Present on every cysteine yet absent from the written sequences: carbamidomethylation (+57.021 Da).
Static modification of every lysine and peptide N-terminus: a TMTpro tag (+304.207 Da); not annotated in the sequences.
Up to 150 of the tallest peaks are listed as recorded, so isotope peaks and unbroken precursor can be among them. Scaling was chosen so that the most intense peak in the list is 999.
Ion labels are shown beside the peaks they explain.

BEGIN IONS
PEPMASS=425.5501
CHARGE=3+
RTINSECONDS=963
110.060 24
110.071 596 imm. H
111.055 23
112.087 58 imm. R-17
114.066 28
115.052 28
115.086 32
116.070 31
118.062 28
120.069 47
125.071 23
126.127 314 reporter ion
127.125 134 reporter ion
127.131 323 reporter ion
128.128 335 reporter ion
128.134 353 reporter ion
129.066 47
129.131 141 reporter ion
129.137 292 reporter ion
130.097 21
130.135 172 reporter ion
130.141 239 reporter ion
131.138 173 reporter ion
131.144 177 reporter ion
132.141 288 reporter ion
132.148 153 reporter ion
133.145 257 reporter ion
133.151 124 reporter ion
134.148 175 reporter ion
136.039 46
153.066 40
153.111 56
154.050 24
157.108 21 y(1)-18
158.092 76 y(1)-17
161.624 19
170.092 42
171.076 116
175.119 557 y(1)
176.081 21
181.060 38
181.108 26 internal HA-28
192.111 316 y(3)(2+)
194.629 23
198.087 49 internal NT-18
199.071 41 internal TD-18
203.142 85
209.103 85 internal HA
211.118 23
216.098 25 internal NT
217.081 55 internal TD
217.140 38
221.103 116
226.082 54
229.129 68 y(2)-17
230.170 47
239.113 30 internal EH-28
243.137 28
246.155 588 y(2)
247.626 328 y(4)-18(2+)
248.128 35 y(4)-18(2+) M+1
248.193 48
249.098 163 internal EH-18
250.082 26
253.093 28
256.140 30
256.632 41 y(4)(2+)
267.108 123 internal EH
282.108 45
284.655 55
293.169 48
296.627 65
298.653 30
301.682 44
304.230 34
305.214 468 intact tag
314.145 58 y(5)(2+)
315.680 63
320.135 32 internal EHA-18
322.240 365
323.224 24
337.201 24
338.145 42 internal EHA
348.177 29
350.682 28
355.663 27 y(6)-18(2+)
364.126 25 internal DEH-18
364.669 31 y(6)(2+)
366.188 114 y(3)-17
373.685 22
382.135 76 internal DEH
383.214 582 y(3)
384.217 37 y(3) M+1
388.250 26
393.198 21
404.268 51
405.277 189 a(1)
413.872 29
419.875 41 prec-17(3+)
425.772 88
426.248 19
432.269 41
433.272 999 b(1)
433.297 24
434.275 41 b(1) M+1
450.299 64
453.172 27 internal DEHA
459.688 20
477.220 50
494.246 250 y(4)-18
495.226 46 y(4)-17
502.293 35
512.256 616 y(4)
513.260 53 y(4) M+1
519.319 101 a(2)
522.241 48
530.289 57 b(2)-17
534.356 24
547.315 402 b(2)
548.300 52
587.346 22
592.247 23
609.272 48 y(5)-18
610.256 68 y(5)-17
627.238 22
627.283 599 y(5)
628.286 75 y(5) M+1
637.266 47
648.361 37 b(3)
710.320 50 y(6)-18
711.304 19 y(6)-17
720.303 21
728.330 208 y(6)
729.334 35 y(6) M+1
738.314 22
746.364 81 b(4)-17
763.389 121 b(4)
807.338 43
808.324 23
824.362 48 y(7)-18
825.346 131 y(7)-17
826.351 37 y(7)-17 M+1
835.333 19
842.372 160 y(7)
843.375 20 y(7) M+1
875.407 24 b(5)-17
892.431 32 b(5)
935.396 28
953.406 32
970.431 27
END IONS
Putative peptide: QNTDEHAR [0.99]
Mods: only the fixed ones
Chemical formula: C45[13C]7H84N16[15N]2O19
Precursor error: -4.0 ppm
Intensity explained: 81%
Organism: Homo sapiens
Stretches of unproven order: none

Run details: Sample species: Homo sapiens. Cleaved with trypsin. Fragment spectra were generated by HCD and measured on Orbitrap Exploris 480.